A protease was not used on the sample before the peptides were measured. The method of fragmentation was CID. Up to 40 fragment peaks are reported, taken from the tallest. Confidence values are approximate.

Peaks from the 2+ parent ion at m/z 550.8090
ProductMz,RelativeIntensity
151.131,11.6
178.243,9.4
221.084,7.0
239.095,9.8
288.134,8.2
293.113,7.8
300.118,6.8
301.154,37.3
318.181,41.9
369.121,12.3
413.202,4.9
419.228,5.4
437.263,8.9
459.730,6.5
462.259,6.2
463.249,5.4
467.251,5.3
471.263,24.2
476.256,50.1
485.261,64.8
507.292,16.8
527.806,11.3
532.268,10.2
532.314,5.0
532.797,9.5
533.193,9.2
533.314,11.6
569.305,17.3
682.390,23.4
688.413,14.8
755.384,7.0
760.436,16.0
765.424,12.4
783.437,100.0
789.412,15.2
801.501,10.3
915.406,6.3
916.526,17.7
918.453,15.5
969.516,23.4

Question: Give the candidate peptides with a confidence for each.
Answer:
1) SPDLRLTWL	very strong, 99%

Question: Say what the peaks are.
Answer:
288.134  internal TW
300.118  b3
318.181  y2
413.202  b4
419.228  y3
476.256  b8-H2O++
485.261  b8++
507.292  y8++
532.314  y4
569.305  b5
682.390  b6
688.413  y5
765.424  b7-H2O
783.437  b7
801.501  y6
916.526  y7
969.516  b8

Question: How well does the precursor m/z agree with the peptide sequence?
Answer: A theoretical m/z of 550.8086 puts the error at +0.8 ppm.

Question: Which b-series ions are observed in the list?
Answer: b3, b4, b5, b6, b7 and b8.